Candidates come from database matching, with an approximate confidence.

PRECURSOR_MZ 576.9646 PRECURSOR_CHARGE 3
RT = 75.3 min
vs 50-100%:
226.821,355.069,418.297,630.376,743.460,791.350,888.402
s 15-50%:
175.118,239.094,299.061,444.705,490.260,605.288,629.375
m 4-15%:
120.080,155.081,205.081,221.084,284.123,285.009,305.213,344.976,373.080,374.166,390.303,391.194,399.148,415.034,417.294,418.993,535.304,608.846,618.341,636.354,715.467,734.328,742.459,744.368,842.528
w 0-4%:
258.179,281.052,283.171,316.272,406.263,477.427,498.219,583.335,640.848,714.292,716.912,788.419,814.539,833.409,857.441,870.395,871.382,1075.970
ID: [+304.2071]-TETM[+15.9949]ILRDPFDA
How sure: very likely, 90%
Modified residues: a TMTpro tag on the N-terminus and oxidation on M4 | Chemical formula: C69[13C]7H122N16[15N]2O25S | Calculated monoisotopic mass: 1727.8725 Da | Backbone bonds with an ion: 7 of 11 | Observed mass: 1727.872 Da | Order not shown by the fragments: M4-I5, L6-R7, P9-F10, D11-A12
Labelled peaks:
205.081	y(2) +DA
833.409	y(7)
406.263	b(1) +[+304.2071]-T
535.304	b(2) +E
636.354	b(3) +T
583.335	b(7)²⁺
640.848	b(8)²⁺ +D
618.341	b(3)-H2O
120.080	Imm-F
305.213	intact tag
Probably mixed in: [+304.2071]-LPDLVPGEDVTDR, 3+, precursor 577.31. Ions: y(1) 175.118, y(3) 391.194, y(4) 490.260, y(5) 605.288, b(3) 630.376, y(6) 734.328, b(4) 743.460, y(7) 791.350, b(5) 842.528, y(8) 888.402

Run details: The proteins underwent trypsin digestion. Tandem mass spectra were obtained on Orbitrap Fusion Lumos.